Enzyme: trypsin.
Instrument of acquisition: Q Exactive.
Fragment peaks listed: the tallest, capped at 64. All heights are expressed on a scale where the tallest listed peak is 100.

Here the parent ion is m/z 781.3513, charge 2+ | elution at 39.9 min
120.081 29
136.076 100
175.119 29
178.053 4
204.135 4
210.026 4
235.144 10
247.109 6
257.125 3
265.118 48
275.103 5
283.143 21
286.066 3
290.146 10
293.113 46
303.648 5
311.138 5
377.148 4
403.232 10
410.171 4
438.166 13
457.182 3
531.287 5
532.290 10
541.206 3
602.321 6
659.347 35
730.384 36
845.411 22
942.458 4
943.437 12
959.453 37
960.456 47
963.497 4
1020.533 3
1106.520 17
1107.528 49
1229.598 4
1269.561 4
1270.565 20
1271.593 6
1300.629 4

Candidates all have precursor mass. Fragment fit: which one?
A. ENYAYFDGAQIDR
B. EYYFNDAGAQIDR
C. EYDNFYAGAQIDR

Best fit: B
Number of matched b and y ions: 6 for A, 11 for B and 9 for C.

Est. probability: 0.99
Interpreted peaks: 120.081 [immonium F]; 136.076 [immonium Y]; 175.119 [y1]; 257.125 [int(GAQ)]; 265.118 [a2]; 275.103 [b2-H2O]; 283.143 [int(YF-CO)]; 290.146 [y2]; 293.113 [b2]; 311.138 [int(YF)]; 377.148 [int(FND)]; 403.232 [y3]; 438.166 [b3-H2O]; 531.287 [y4]; 602.321 [y5]; 659.347 [y6]; 730.384 [y7]; 845.411 [y8]; 959.453 [y9]; 1106.520 [y10]